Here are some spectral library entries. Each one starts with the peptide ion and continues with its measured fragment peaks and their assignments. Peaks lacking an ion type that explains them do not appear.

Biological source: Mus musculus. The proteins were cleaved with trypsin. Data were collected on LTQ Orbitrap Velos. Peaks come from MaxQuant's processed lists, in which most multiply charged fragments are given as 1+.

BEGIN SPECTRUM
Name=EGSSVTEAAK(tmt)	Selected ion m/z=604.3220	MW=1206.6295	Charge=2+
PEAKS
102.055 0.07 a1
169.061 0.18 b2-H2O
187.072 0.12 b2
201.124 0.06 internal-VT
203.103 0.07 internal-TE-CO
213.088 0.05 internal-TE-H2O
230.171 0.30 tag ion
231.098 0.14 internal-TE
256.093 0.16 b3-H2O
274.104 0.11 b3
302.136 0.06 internal-TEA
343.126 0.25 b4-H2O
376.277 0.46 y1
447.314 0.56 y2
518.351 0.76 y3
543.242 0.05 b6-H2O
629.386 0.07 y4-H2O
647.394 0.51 y4
748.442 1.00 y5
847.510 0.10 y6
END SPECTRUM
Assignment confidence: secure

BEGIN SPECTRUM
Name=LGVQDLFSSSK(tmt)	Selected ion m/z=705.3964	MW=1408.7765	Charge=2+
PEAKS
101.071 0.20 immonium Q
120.081 0.19 immonium F
157.097 0.06 internal-GV
171.114 0.12 b2
228.135 0.06 internal-VQ
229.119 0.05 internal-DL
230.172 0.44 tag ion
244.094 0.40 internal-QD
261.160 0.04 internal-LF
270.183 0.10 b3
285.158 0.07 internal-GVQ
343.163 0.14 internal-VQD
357.180 0.14 internal-QDL
376.278 0.32 y1
398.243 0.06 b4
400.186 0.09 internal-GVQD
463.311 0.24 y2
485.276 0.05 a5
513.272 0.11 b5
550.344 0.47 y3
619.362 0.05 y4-H2O
637.377 0.98 y4
784.446 1.00 y5
897.531 0.31 y6
1012.556 0.33 y7
1123.594 0.06 y8-NH3
1140.614 0.08 y8
END SPECTRUM
Assignment confidence: secure

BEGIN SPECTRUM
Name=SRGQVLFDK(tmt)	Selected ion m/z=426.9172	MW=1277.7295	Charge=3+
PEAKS
120.081 0.87 immonium F
215.115 0.04 b4++
230.171 0.28 tag ion
376.278 0.62 y1
429.222 0.52 b4
491.305 0.77 y2
500.294 0.55 a5
528.291 1.00 b5
613.382 0.18 a6
638.374 1.00 y3
641.377 0.35 b6
751.453 0.05 y4
END SPECTRUM
Assignment confidence: secure

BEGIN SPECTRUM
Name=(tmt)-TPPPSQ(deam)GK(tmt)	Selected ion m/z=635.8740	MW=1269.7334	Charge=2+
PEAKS
167.117 0.06 internal-PP-CO
195.112 0.05 internal-PP
230.169 0.54 tag ion
303.221 0.31 a1
331.216 0.50 b1
376.273 0.04 y1
433.295 0.09 y2
562.337 0.11 y3
649.369 0.15 y4
746.421 0.53 y5
843.472 1.00 y6
940.525 0.69 y7
END SPECTRUM
Assignment confidence: secure